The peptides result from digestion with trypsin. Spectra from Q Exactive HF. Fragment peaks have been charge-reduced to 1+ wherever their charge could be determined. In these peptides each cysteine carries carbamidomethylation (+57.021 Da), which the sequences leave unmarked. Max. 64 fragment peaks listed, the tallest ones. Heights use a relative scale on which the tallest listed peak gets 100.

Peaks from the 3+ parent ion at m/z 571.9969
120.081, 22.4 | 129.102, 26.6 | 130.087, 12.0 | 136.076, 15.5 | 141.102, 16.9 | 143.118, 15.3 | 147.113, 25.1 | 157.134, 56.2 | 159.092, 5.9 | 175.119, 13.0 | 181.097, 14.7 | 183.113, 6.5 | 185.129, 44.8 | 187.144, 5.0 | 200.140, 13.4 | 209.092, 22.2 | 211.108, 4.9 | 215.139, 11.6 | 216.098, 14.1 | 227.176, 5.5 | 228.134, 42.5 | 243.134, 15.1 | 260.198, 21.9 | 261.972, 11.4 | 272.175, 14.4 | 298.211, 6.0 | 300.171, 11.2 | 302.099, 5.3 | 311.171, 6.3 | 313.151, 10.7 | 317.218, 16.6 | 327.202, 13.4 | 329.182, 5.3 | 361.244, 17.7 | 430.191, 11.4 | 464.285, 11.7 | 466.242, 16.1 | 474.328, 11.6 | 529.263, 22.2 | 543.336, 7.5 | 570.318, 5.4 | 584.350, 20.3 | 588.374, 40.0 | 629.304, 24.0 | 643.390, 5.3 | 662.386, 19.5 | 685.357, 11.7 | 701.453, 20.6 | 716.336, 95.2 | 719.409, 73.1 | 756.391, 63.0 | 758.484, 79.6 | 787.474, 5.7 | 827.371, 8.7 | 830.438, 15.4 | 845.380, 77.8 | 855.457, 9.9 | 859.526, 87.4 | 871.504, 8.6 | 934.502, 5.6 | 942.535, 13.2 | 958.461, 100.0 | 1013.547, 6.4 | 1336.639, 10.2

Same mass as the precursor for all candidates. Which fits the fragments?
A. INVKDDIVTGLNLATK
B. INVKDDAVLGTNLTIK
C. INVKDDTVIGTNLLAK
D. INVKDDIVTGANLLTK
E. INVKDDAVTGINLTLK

The answer is INVKDDAVTGINLTLK, option E.

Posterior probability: 0.99
Peaks accounted for:
147.113 → y1+
260.198 → y2+
361.244 → y3+
474.328 → y4+
588.374 → y5+
701.453 → y6+
758.484 → y7+
859.526 → y8+
228.134 → b2+
327.202 → b3+
570.318 → b5+
685.357 → b6+
756.391 → b7+
855.457 → b8+
129.102 → y1-H2O+
130.087 → y1-NH3+
211.108 → b2-NH3+
200.140 → a2+
302.099 → DDA internal
311.171 → NLT-H2O internal
329.182 → NLT internal
430.191 → KDDA internal